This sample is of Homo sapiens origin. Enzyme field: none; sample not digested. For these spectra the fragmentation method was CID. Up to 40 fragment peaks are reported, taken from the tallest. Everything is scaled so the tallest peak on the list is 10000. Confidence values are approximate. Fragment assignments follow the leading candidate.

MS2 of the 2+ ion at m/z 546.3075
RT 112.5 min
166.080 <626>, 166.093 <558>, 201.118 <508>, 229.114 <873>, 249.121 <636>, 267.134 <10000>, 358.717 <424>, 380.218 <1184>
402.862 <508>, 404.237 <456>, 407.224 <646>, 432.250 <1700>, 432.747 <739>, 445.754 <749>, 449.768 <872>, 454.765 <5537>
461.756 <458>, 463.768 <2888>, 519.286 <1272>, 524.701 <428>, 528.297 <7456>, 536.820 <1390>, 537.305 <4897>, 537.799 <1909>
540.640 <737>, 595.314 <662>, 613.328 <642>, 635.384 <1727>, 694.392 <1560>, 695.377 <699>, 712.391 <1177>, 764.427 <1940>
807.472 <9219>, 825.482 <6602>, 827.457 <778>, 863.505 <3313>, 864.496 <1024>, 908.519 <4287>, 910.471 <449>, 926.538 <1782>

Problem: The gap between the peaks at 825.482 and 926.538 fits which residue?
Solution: A difference of 101.056 is observed; it matches threonine (T), residue mass 101.048.

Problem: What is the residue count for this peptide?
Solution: Number of residues: 9.

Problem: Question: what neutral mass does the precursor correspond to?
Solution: Evaluating 2 × (m/z − 1.00728) gives 1090.600 Da.

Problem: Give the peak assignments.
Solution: b2 = 229.11; y2-18 = 249.12; y2 = 267.13; y3 = 380.22; b7-18(2+) = 404.24; y7(2+) = 432.25; b8-18(2+) = 454.77; b8(2+) = 463.77; p-18(2+) = 537.31; p-17(2+) = 537.80; b5-18 = 595.31; b5 = 613.33; y5 = 635.38; b6-18 = 694.39; b6-17 = 695.38; b6 = 712.39; y6 = 764.43; b7-18 = 807.47; b7 = 825.48; y7 = 863.51; b8-18 = 908.52; b8 = 926.54

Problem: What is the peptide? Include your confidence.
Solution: EVVERVLTF [99%]

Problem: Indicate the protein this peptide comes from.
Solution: F-box only protein 22 (FBXO22, Q8NEZ5), residues 28 to 36.

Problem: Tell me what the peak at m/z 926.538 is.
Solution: Identity of m/z 926.538: b8 - the first 8 residues (EVVERVLT), charge 1+.

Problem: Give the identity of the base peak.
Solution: The m/z 267.134 peak is y2, meaning the last 2 residues (TF), charge 1+.

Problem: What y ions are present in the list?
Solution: y2, y3, y5, y6 and y7.